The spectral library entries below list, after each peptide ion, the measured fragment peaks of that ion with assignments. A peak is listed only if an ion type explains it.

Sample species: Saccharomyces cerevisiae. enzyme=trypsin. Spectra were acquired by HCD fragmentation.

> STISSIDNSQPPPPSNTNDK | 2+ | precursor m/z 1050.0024
"189.088","2" b2
"201.125","3" int(IS)
"284.161","7" b3-H2O
"302.172","2" b3
"371.193","3" b4-H2O
"389.206","4" b4
"430.195","2" int(SIDN)
"458.227","6" b5-H2O
"476.242","3" b5
"477.235","3" y4
"533.768","2" y10(2+)
"571.307","5" b6-H2O
"591.280","4" y5
"678.312","2" y6
"704.345","3" b7
"758.337","2" y7-NH3
"775.359","10" y7
"800.374","2" b8-H2O
"854.407","3" y8-H2O
"855.383","2" y8-NH3
"872.412","34" y8
"887.418","3" b9-H2O
"905.432","4" b9
"951.466","2" y9-H2O
"952.450","3" y9-NH3
"969.468","30" y9
"1016.467","2" b10-NH3
"1066.520","100" y10
"1177.543","6" y11-NH3
"1281.619","3" y12
"1395.672","2" y13
"1493.672","2" y14-NH3
"1510.685","4" y14
Probability: 99%

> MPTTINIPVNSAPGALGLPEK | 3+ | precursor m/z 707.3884
"102.055","9" immonium E
"129.103","30" y1-H2O
"130.087","14" y1-NH3
"147.114","25" y1
"226.121","17" int(APG)
"311.173","21" int(PVN)
"373.210","39" y3
"396.227","14" int(PGALG)
"441.259","37" y9(2+)
"543.317","18" y5
"640.366","16" int(PTTINI)
"656.406","9" y6
"658.328","28" b6
"753.402","17" b7-H2O
"754.386","19" b7-NH3
"771.413","81" b7
"784.461","23" y8
"881.512","100" y9
"967.531","14" b9
"1081.585","13" b10
Probability: 99%

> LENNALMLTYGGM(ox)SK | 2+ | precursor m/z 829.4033
"129.102","80" y1-H2O
"130.086","31" y1-NH3
"136.076","100" immonium Y
"147.113","46" y1
"215.140","38" a2
"243.135","88" b2
"300.132","49" int(NNA)
"357.177","42" b3
"431.225","39" y5-CH4SO
"495.224","44" y5
"542.260","50" b5
"658.286","46" y6
"695.340","46" y7-CH4SO
"759.337","73" y7
"808.424","59" y8-CH4SO
"872.417","87" y8
"1003.465","91" y9
"1116.548","74" y10
"1187.582","30" y11
Probability: 99%